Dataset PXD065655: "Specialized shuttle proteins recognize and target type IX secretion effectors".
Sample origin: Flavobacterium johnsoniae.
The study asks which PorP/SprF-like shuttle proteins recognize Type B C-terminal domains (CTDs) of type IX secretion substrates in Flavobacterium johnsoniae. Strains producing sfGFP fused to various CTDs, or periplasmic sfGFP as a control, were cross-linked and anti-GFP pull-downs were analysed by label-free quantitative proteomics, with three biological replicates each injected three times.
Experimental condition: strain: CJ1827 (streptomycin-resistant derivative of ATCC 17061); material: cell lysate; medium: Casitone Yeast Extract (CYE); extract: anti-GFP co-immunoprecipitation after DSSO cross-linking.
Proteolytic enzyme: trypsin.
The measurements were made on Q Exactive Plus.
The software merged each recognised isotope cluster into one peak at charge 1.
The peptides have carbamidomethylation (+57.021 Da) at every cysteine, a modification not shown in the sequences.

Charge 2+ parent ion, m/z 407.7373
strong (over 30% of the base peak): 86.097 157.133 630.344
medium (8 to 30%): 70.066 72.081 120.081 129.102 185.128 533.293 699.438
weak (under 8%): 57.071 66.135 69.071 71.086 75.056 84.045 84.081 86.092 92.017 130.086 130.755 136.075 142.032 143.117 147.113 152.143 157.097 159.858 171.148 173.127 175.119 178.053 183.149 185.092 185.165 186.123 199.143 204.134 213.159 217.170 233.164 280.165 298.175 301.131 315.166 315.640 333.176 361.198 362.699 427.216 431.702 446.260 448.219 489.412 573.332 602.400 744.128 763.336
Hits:
1. ALPSLEGK, 0.99
PTMs: none | Precursor error: +0.5 ppm | Intensity explained: 73% | Bonds covered: 6 of 7 | Neutral mass: 813.460 Da
Peak identities: imm. P = 70.066 | imm. E-H2O = 84.045 | imm. K-NH3 = 84.081 | imm. L/I = 86.097 | y1-H2O = 129.102 | y1-NH3 = 130.086 | y1 = 147.113 | int. PS-CO = 157.097 | a2 = 157.133 | int. PS = 185.092 | b2 = 185.128 | y2-H2O = 186.123 | y2 = 204.134 | int. LPS-H2O = 280.165 | int. LPS = 298.175 | y3-H2O = 315.166 | y3 = 333.176 | int. PSLE = 427.216 | y4 = 446.260 | y5 = 533.293 | y6 = 630.344